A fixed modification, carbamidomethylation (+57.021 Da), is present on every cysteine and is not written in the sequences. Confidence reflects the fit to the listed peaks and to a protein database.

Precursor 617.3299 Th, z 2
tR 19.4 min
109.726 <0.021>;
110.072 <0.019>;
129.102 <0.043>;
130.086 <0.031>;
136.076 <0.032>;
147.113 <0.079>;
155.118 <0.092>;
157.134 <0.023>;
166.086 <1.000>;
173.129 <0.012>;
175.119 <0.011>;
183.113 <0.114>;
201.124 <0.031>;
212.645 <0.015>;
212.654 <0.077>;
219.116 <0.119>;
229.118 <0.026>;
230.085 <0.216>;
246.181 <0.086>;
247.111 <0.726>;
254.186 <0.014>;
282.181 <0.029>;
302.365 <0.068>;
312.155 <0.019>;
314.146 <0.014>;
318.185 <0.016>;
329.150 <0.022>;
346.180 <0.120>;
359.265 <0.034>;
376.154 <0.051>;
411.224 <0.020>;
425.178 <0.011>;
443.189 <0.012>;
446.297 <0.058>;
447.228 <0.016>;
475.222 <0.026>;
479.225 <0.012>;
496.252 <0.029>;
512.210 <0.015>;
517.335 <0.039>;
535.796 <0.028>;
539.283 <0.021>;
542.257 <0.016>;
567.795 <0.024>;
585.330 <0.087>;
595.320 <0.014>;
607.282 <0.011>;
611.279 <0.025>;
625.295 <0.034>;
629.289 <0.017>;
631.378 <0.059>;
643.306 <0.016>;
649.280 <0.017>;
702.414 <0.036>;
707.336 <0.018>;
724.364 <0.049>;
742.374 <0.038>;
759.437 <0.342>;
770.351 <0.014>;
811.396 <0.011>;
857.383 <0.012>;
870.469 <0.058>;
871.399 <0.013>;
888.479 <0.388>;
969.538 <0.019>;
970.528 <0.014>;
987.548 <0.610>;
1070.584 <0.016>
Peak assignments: 147.113 is y1 | 246.181 is y2 | 359.265 is y3 | 446.297 is y4 | 517.335 is y5 | 631.378 is y6 | 702.414 is y7 | 759.437 is y8 | 888.479 is y9 | 987.548 is y10 | 567.795 is y11^2+ | 247.111 is b2 | 346.180 is b3 | 475.222 is b4 | 129.102 is y1-H2O | 130.086 is y1-NH3 | 870.469 is y9-H2O | 969.538 is y10-H2O | 970.528 is y10-NH3 | 1070.584 is y11-CH4SO | 535.796 is y11-CH4SO^2+ | 183.113 is b2-CH4SO | 282.181 is b3-CH4SO | 411.224 is b4-CH4SO | 539.283 is b6-CH4SO | 724.364 is b8-CH4SO | 770.351 is b8-H2O | 811.396 is b9-CH4SO | 857.383 is b9-H2O | 219.116 is a2 | 318.185 is a3 | 447.228 is a4 | 585.330 is precursor-CH4SO^2+ | 173.129 is int SI-CO | 201.124 is int SI | 229.118 is int VE | 314.146 is int GANA | 376.154 is int M[Oxidation]VE
Candidates, best first:
1. VM[Oxidation]VEGANASIVK (almost certain, 99%)
PTMs: oxidation on M2; Molecular formula: C52H92N14O18S; Calculated mass: 1232.6435 Da; Bond coverage: 11 of 11; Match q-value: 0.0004; Protein match: Phosphoglucosamine mutase (glmM, Q5ZRT4); Location: 420-431; Species: Legionella pneumophila; Observed mass: 1232.645 Da; Stretches of unproven order: none

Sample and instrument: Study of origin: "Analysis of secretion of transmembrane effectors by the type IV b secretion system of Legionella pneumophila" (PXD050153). The sample was prepared from Legionella pneumophila. Digestion protease: trypsin. For these measurements the instrument was Q Exactive and fragmentation was done by HCD.